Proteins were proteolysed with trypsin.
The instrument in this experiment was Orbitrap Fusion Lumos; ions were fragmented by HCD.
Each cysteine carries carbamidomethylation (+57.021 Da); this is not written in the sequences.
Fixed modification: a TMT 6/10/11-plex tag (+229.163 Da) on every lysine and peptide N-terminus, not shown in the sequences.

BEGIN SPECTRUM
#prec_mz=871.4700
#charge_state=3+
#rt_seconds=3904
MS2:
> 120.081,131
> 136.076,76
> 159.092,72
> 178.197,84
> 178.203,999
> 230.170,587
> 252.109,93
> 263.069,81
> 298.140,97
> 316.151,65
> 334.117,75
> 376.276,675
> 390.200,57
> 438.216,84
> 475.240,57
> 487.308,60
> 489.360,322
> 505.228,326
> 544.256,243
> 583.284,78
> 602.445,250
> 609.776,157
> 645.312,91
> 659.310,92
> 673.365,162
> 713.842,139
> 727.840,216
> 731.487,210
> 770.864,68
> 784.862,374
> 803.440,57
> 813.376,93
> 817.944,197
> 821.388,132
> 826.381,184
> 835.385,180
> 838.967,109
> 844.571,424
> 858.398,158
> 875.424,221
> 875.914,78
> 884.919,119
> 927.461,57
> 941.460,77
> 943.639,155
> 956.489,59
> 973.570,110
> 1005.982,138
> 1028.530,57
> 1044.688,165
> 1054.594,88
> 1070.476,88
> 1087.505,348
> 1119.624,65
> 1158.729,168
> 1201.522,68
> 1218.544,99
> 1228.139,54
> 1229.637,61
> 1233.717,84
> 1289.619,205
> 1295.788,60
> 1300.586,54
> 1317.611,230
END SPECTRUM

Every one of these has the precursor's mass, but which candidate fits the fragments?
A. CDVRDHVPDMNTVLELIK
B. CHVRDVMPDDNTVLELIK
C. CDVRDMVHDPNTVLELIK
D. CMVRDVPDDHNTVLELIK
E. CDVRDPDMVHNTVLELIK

Choice E (CDVRDPDMVHNTVLELIK).

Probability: 0.99
Peak identities:
230.17,cleaved tag
252.11,internal HN
376.28,y1
390.20,b1
438.22,b5^2
489.36,y2
505.23,b2
544.26,b7^2
602.45,y3
609.78,b8^2
659.31,b9^2
727.84,b10^2
731.49,y4
784.86,b11^2
826.38,b12-H2O^2
835.39,b12^2
844.57,y5
858.40,b5-NH3
875.42,b5
875.91,b13-H2O^2
884.92,b13^2
941.46,b14^2
943.64,y6
1005.98,b15^2
1044.69,y7
1054.59,y16^2
1070.48,b7-NH3
1087.51,b7
1158.73,y8
1201.52,b8-NH3
1218.54,b8
1289.62,a9
1295.79,y9
1300.59,b9-NH3
1317.61,b9